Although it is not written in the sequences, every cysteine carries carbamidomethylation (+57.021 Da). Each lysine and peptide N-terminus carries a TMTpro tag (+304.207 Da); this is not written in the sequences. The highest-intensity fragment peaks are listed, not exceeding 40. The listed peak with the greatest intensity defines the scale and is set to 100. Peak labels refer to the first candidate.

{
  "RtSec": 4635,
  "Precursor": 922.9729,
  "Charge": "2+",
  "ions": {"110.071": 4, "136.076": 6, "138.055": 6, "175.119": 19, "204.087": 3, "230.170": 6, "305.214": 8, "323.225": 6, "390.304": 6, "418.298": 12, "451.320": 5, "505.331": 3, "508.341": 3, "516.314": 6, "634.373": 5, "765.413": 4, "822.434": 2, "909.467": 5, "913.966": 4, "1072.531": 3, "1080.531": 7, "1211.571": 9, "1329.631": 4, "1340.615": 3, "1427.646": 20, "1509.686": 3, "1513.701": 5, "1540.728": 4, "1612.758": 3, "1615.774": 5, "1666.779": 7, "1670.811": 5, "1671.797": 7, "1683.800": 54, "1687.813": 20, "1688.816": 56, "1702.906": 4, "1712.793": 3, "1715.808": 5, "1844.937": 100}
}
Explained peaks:
1844.937 → prec
1427.646 → y12
175.119 → y1
418.298 → b1
1211.571 → y10
305.214 → cleaved tag
1080.531 → y9
390.304 → a1
516.314 → y4
136.076 → Imm-Y
909.467 → b6
634.373 → b3
1329.631 → b9
913.966 → prec-H2O^2+
765.413 → b4
1340.615 → y11
1072.531 → b7
505.331 → b2
822.434 → b5
Best hit: ISEMGSYQELLDR
P(correct): 0.99
Other possibilities: nothing close
Mods: only the fixed ones
Formula: C73[13C]7H130N18[15N]2O27S
Calculated monoisotopic mass: 1843.9311 Da
Error: +0.1 ppm
Bonds covered: 9 of 12
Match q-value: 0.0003
Precursor neutral mass: 1843.931 Da

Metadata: Organism of origin: Rattus norvegicus. The sample: material: hippocampus; time: young adult (8 weeks old at start); tmt mix: ethanol gavage and water gavage rats; fraction: 20. Cleaved with trypsin. Spectrometer: Q Exactive HF.